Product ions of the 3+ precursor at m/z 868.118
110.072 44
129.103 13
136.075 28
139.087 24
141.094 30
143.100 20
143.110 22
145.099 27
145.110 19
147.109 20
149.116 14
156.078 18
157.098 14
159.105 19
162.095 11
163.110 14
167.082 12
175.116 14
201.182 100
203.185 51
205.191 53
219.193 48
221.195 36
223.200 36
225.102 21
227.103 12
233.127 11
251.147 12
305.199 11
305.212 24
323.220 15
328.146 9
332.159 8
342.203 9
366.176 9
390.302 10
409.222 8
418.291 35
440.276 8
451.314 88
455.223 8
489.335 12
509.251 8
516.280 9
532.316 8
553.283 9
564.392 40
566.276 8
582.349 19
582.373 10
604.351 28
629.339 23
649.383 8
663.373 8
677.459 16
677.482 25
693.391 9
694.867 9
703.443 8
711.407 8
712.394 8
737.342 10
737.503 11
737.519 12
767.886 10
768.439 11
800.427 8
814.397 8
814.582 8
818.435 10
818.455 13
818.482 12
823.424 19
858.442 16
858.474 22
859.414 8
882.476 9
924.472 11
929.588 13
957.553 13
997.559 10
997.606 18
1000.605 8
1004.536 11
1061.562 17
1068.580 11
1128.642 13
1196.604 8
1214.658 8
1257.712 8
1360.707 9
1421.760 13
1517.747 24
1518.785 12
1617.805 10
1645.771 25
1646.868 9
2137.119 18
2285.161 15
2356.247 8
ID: (+304.21)-K(+304.21)MEMEMEQVFEMK(+304.21) (firm, 99%)
Modifications: an iTRAQ 8-plex tag on the N-terminus, an iTRAQ 8-plex tag on K1 and an iTRAQ 8-plex tag on K13
Calculated mass: 2601.3443 Da
Matched intensity: 19%
Source protein: Septin (SEPTIN7, A0ABI7WMC4)
Organism: Felis catus
Observed mass: 2601.332 Da
Order taken from the database: M2-E3
What each peak is: {"y1": 451.31, "y2": 582.35, "y3": 711.41, "y4": 858.47, "y5": 957.55, "y7": 1214.66, "b1": 737.52, "b3": 997.61, "b4": 1128.64, "b5^2+": 629.34, "b6^2+": 694.87, "b7": 1517.75, "b8^2+": 823.42, "y3-18": 693.39, "y6-17": 1068.58, "y11-17^2+": 859.41, "b8-18^2+": 814.40, "tag ion": 305.21}

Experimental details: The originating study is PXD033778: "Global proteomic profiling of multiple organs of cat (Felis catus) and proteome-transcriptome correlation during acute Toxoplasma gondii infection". Source organism: Felis catus. Sample conditions: time: 7 days post-infection. Digest: trypsin. Acquisition instrument: TripleTOF 5600.